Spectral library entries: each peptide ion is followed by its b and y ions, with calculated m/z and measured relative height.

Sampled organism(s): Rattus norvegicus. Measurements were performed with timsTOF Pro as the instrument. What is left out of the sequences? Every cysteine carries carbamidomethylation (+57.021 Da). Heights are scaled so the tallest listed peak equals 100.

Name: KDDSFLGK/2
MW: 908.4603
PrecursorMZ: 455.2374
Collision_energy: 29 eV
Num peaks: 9
317.218 100 y3
446.188 41 b4
464.287 54 y4
551.319 70 y5
593.257 66 b5
666.346 37 y6
706.341 53 b6
763.362 53 b7
781.373 100 y7

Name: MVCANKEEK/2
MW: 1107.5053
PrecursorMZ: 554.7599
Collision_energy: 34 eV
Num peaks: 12
231.116 11 b2
276.155 21 y2
391.147 9 b3
405.198 11 y3
533.293 24 y4
576.227 7 b5
647.336 10 y5
718.373 16 y6
833.364 16 b7
878.404 100 y7
962.407 8 b8
977.472 7 y8

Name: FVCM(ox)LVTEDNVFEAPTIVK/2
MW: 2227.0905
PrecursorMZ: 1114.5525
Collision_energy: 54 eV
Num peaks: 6
407.175 67 b3
557.366 73 y5
628.403 55 y6
667.294 100 b5
766.363 33 b6
904.514 70 y8

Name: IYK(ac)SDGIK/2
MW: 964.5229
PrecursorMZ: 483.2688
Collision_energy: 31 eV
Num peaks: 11
260.197 7 y2
277.155 6 b2
317.218 21 y3
432.245 19 y4
447.260 12 b3
519.277 62 y5
534.292 4 b4
649.319 6 b5
689.383 99 y6
706.341 8 b6
852.446 100 y7

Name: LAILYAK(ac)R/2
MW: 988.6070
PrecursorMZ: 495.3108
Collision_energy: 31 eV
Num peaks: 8
298.213 21 b3
345.224 8 y2
411.297 12 b4
416.262 26 y3
579.325 100 y4
692.409 94 y5
805.493 34 y6
876.530 35 y7

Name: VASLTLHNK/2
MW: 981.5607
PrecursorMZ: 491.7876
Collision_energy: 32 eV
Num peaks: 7
261.156 81 y2
398.215 65 y3
511.299 100 y4
612.346 58 y5
725.430 58 y6
812.462 94 y7
883.500 58 y8

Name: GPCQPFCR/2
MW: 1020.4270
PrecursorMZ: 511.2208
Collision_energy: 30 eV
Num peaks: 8
315.112 16 b3
335.150 11 y2
443.171 9 b4
482.218 15 y3
540.224 2 b5
579.271 100 y4
707.329 14 y5
867.360 24 y6

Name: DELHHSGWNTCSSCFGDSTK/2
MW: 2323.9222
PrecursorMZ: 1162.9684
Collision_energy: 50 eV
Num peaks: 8
335.193 100 y3
495.220 40 b4
507.241 37 y5
632.279 60 b5
719.311 50 b6
962.411 58 b8
1249.482 36 y11
1606.626 52 y14

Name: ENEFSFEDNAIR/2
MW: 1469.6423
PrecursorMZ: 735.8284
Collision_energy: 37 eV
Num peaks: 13
244.093 39 b2
359.240 21 y3
373.135 33 b3
473.283 30 y4
588.310 12 y5
607.236 5 b5
717.353 72 y6
754.304 16 b6
864.421 100 y7
883.347 9 b7
951.453 21 y8
1098.521 13 y9
1227.564 14 y10

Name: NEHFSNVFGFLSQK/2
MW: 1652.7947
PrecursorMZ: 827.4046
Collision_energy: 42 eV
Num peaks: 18
362.203 74 y3
381.152 41 b3
475.287 35 y4
528.220 63 b4
615.252 96 b5
622.356 26 y5
679.377 100 y6
729.295 42 b6
826.446 53 y7
828.363 48 b7
925.514 28 y8
975.432 35 b8
1032.453 49 b9
1039.557 32 y9
1126.589 29 y10
1179.522 21 b10
1273.658 29 y11
1292.606 17 b11

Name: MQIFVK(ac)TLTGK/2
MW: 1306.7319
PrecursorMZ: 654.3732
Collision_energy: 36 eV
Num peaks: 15
260.106 62 b2
305.182 24 y3
373.190 62 b3
418.266 38 y4
519.314 36 y5
520.259 10 b4
619.327 25 b5
689.419 42 y6
788.488 94 y7
789.433 20 b6
935.556 100 y8
1003.565 19 b8
1048.640 63 y9
1104.612 15 b9
1176.699 11 y10

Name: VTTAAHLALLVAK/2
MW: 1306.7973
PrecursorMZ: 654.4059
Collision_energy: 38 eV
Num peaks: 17
218.150 92 y2
373.208 50 b4
430.302 10 y4
543.386 52 y5
581.304 67 b6
614.424 81 y6
694.388 38 b7
727.508 31 y7
765.425 100 b8
864.567 28 y8
878.509 45 b9
935.604 86 y9
991.594 72 b10
1006.641 71 y10
1090.662 39 b11
1107.688 30 y11
1208.736 30 y12

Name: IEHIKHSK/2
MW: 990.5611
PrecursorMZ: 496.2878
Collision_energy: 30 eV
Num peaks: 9
371.204 100 y3
380.193 70 b3
493.277 19 b4
499.299 49 y4
612.383 64 y5
621.372 36 b5
749.442 40 y6
845.463 41 b7
878.484 38 y7

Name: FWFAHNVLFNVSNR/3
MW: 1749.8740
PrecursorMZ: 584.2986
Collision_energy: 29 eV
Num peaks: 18
334.155 75 b2
345.163 69 b5^2
376.194 79 y3
402.185 58 b6^2
451.719 45 b7^2
475.262 57 y4
508.261 100 b8^2
589.305 50 y5
600.318 81 y10^2
638.817 35 b10^2
709.370 53 y12^2
736.374 30 y6
802.410 77 y13^2
803.362 80 b6
849.458 70 y7
902.431 46 b7
1015.515 47 b8
1062.569 16 y9